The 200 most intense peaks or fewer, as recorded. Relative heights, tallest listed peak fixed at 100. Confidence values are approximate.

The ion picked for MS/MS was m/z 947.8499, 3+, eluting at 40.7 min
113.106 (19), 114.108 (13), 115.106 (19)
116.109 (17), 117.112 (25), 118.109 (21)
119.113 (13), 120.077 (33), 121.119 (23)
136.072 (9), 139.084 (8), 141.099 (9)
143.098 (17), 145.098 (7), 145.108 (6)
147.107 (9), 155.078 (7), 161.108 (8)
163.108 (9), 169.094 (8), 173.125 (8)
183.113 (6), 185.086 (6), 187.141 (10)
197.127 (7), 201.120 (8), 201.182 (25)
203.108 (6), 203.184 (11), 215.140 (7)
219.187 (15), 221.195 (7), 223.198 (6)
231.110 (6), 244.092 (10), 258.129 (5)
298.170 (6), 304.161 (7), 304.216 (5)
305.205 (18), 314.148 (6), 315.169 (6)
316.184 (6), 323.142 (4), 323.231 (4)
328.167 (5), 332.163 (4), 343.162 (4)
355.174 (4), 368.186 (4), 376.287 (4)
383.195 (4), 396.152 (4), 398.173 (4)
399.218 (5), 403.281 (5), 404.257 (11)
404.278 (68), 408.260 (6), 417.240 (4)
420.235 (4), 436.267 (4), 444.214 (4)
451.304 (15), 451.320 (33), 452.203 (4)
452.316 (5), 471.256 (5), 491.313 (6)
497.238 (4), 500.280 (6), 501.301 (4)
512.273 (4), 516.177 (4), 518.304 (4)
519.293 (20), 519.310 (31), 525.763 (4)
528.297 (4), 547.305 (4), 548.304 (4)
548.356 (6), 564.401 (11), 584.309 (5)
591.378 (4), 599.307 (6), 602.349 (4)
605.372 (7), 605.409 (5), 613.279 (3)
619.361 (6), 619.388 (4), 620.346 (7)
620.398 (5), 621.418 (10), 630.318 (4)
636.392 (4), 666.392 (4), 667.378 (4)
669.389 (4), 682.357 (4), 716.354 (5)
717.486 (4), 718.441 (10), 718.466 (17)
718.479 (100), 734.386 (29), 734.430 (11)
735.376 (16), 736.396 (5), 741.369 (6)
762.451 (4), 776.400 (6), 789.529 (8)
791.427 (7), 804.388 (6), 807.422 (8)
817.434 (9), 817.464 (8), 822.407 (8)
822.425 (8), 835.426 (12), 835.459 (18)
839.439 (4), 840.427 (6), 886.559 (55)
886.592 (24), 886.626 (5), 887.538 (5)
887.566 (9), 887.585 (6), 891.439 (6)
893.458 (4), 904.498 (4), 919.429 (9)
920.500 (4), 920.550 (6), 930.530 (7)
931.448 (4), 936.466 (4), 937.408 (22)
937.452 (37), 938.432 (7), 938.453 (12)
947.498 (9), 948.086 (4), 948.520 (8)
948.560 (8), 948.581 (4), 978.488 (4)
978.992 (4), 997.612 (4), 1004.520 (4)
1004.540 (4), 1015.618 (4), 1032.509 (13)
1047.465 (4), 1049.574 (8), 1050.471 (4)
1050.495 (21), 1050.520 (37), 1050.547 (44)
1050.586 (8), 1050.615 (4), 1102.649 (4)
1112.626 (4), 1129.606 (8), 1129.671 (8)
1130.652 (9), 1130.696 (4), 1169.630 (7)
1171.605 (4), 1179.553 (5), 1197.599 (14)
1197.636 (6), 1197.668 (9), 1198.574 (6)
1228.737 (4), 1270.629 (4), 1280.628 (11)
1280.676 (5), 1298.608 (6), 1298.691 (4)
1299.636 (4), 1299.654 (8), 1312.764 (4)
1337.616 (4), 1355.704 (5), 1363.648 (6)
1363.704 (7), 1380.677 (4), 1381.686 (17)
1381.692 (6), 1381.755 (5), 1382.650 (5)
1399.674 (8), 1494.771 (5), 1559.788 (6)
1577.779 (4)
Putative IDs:
  [+304.2054]-VDTDSN[+0.9840]LFTTITVNEPAPGLK[+304.2054] (99%)
Mods: an iTRAQ 8-plex tag on the N-terminus, deamidation on N6 and an iTRAQ 8-plex tag on K21 | Elemental formula: C112[13C]14H205N29[15N]2O42 | Monoisotopic mass: 2840.5269 Da | Mass error: +0.3 ppm | Explained intensity: 39% | Backbone bonds with an ion: 18 of 20 | From protein: Mitochondrial outer membrane protein porin (Ahy_A10g047731, A0A445B3G3) | Species: Arachis hypogaea
Ions assigned: reporter ion = 113.11; reporter ion = 114.11; reporter ion = 115.11; reporter ion = 116.11; reporter ion = 117.11; reporter ion = 118.11; reporter ion = 119.11; reporter ion = 121.12; int(TTI) = 316.18; int(VNE) = 343.16; a(1) = 376.29; b(1) = 404.28; y(1) = 451.32; a(2) = 491.31; b(2)-H2O = 501.30; b(2) = 519.31; y(2) = 564.40; b(3)-H2O = 602.35; b(3) = 620.35; y(3) = 621.42; y(4) = 718.48; b(4) = 735.38; y(5) = 789.53; b(5)-H2O = 804.39; b(5) = 822.41; y(6) = 886.56; b(6)-H2O = 919.43; b(6) = 937.45; b(6) M+1 = 938.45; y(7)-H2O = 997.61; y(7) = 1015.62; b(7)-H2O = 1032.51; b(7) = 1050.52; y(8)-NH3 = 1112.63; y(8) = 1129.67; b(8) = 1197.60; y(9) = 1228.74; b(9)-H2O = 1280.63; b(10)-H2O = 1381.69; b(10)-NH3 = 1382.65; b(10) = 1399.67; b(11)-H2O = 1494.77

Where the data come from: The sample material stems from Arachis hypogaea. Digestion of the proteins employed trypsin. Note that the instrument was TripleTOF 5600.